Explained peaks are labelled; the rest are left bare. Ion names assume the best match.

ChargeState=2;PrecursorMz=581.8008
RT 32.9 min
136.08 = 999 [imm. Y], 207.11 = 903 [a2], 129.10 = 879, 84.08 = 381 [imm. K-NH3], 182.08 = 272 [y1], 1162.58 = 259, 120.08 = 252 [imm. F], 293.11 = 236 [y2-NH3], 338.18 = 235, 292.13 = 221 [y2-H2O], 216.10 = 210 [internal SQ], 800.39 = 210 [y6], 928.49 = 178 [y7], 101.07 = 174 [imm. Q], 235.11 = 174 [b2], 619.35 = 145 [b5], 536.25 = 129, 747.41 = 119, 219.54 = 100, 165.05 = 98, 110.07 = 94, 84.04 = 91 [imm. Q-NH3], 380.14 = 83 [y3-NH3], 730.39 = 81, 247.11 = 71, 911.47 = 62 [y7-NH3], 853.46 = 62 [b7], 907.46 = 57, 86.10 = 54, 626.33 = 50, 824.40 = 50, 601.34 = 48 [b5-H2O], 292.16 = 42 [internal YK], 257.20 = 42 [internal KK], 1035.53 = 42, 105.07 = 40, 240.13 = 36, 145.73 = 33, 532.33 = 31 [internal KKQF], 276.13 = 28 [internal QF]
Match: AYKKQFSQY
Assignment confidence: 99%
Also possible: n/a
Elemental formula: C55H79N13O15; Theoretical neutral mass: 1161.5819 Da; Bond coverage: 5 of 8; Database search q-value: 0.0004; Taxon: Homo sapiens; Observed mass: 1161.587 Da; Residues the ladder does not order: A1-Y2, K4-Q5, F6-S7

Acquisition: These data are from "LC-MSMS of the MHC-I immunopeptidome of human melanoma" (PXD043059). Derived from Homo sapiens. Protease treatment was omitted before the peptides were measured. Instrument = orbitrap.